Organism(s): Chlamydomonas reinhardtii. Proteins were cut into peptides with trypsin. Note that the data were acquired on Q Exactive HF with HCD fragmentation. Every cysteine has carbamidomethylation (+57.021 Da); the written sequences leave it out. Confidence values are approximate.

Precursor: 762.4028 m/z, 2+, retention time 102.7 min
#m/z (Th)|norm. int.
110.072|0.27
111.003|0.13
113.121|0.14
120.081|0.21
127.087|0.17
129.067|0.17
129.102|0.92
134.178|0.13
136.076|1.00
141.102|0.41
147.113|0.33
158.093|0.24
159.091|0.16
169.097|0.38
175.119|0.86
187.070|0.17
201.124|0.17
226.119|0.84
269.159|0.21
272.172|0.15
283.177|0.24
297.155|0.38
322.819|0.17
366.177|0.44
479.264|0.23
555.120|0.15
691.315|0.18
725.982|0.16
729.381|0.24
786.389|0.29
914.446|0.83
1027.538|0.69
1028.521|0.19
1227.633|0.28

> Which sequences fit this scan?
PAGASIIGAGPPGTAMR, 0.99

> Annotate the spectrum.
129.067 internal AG, 141.102 a2, 158.093 y1-NH3, 169.097 b2, 175.119 y1, 201.124 internal SI, 226.119 b3, 269.159 a4, 297.155 b4, 366.177 b5-H2O, 479.264 b6-H2O, 729.381 y7, 786.389 y8, 914.446 y10, 1027.538 y11, 1227.633 y13

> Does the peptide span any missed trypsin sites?
None were missed.

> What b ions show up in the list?
b2, b3 and b4.